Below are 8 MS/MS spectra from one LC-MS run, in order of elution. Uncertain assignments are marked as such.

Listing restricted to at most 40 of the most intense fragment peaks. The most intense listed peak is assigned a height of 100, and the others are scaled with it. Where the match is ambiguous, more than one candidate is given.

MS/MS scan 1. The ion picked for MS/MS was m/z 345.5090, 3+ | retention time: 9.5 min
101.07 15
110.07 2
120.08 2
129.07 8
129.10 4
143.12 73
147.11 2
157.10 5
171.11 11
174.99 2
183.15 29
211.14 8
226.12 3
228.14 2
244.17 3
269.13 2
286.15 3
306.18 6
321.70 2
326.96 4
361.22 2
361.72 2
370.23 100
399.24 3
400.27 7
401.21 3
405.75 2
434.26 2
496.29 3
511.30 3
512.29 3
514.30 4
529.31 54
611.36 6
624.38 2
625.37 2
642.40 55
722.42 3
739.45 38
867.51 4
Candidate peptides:
- QM[+15.9949]LGHFASK 60%
Peak annotations: a1 = 101.07 | y1-18 = 129.10 | y5-18^2 = 286.15 | y1 = 147.11 | H immonium = 110.07 | F immonium = 120.08

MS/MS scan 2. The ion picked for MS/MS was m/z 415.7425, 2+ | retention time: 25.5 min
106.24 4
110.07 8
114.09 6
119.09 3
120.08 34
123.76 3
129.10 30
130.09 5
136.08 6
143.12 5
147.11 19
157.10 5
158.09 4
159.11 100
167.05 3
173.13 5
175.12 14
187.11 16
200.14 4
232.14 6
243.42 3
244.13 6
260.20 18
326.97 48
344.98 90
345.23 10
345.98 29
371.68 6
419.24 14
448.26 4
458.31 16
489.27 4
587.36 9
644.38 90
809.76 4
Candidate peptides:
- VSGLDIAR 80%
Peak annotations: a2 = 159.11 | y6 = 644.38 | b2 = 187.11 | y1 = 175.12 | y5 = 587.36 | b3 = 244.13 | y1-17 = 158.09

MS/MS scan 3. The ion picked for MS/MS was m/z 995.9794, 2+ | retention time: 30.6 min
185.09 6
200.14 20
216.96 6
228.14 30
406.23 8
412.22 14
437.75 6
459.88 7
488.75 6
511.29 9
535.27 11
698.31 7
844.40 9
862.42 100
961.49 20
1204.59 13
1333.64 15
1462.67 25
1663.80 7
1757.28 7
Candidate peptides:
- NLTTVEENEVPTEEGTTK 90%
Peak annotations: y8 = 862.42 | b2 = 228.14 | y13 = 1462.67 | y9 = 961.49 | a2 = 200.14 | b4-18 = 412.22 | y11 = 1204.59 | y5 = 535.27 | b5-18 = 511.29 | y8-18 = 844.40 | y4 = 406.23

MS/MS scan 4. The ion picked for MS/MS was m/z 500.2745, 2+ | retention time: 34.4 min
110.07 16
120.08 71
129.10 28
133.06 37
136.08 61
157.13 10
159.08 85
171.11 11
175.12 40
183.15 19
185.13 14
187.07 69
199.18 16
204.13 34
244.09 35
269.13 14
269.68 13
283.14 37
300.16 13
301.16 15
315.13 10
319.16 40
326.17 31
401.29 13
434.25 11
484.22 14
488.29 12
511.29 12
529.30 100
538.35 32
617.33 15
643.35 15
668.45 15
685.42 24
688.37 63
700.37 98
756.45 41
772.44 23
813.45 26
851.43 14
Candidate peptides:
- DQAFHILR 99%
Peak annotations: F immonium = 120.08 | y6 = 756.45 | y1 = 175.12 | b2 = 244.09 | y4 = 538.35 | y5 = 685.42 | H immonium = 110.07 | y4^2 = 269.68 | y3 = 401.29 | y7-17^2 = 434.25 | b3 = 315.13
Probable second peptide in the scan: FYAELAER/2 at m/z 499.75, with y4 = 488.29 | y5 = 617.33 | y6 = 688.37 | y7 = 851.43

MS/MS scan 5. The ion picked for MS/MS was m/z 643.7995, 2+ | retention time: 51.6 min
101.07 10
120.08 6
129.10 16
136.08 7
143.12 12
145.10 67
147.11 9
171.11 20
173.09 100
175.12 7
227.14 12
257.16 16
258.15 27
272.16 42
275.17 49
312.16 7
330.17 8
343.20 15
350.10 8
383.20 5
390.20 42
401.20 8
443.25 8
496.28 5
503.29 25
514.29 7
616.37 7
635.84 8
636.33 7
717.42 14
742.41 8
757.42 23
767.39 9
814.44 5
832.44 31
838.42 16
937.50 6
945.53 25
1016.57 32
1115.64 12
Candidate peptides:
- DSM[+15.9949]VAASTWFR 90%
Peak annotations: y7 = 838.42 | y6 = 767.39 | b3 = 350.10 | y1 = 175.12 | y8 = 937.50 | F immonium = 120.08

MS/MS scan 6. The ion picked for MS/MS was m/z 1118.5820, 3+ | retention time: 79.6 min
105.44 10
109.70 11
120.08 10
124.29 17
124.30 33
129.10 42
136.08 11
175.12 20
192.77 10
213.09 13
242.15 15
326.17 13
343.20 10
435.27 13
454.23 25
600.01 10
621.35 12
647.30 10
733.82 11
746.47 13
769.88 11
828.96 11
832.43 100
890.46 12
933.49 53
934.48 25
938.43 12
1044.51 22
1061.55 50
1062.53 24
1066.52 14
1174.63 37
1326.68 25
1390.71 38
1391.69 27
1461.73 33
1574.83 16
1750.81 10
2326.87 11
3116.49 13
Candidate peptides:
- FLKPFISSDQYPDLQIASELQTPNGEFIR 90%
Peak annotations: y7 = 832.43 | y8 = 933.49 | y9 = 1061.55 | y12 = 1390.71 | y10 = 1174.63 | y13 = 1461.73 | int(PDLQ) = 454.23 | b11 = 1326.68 | y9-17 = 1044.51 | y1 = 175.12 | y14 = 1574.83 | int(LQ) = 242.15 | y3 = 435.27 | int(PDL) = 326.17 | int(PD) = 213.09 | b6 = 746.47 | y5 = 621.35 | b15^2 = 890.46 | Y immonium = 136.08 | b13^2 = 769.88 | F immonium = 120.08 | int(LQT) = 343.20

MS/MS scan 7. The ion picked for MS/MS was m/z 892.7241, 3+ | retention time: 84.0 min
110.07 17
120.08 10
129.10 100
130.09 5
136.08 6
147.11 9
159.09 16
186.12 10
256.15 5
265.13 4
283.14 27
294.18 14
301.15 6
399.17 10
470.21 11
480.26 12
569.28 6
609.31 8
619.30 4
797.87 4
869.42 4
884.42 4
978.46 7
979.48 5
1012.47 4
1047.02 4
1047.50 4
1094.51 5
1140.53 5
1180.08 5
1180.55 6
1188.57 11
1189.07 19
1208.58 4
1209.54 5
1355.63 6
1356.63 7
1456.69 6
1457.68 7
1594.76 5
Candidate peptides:
- SPDSNEFWEYPSPQQMYNAMVR 60%
Peak annotations: W immonium = 159.09 | F immonium = 120.08 | Y immonium = 136.08 | y9 = 1140.53 | y10^2 = 619.30 | y7 = 884.42 | y8 = 1012.47

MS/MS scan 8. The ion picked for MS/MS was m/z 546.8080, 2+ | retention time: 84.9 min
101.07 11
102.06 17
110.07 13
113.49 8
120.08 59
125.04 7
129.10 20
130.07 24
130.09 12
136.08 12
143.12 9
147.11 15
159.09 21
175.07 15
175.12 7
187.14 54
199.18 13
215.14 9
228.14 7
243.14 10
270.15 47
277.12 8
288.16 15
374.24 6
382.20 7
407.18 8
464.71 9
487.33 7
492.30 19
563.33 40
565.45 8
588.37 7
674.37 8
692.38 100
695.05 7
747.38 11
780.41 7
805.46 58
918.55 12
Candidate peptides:
- SSLLEAFLGR 99%
Peak annotations: y6 = 692.38 | F immonium = 120.08 | y7 = 805.46 | b3-18 = 270.15 | y5 = 563.33 | y4 = 492.30 | E immonium = 102.06 | b2 = 175.07 | b3 = 288.16 | y8 = 918.55 | int(LE) = 243.14 | int(LE-28) = 215.14 | y6-18 = 674.37 | y1 = 175.12

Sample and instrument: Sample source (organism): Saccharomyces cerevisiae. Recorded for this sample: material: mitochondria; genotype: wild type; method: Orbitrap Exploris 480, DDA positive mode. Digestion was done with trypsin. The peptide ions were fragmented by HCD.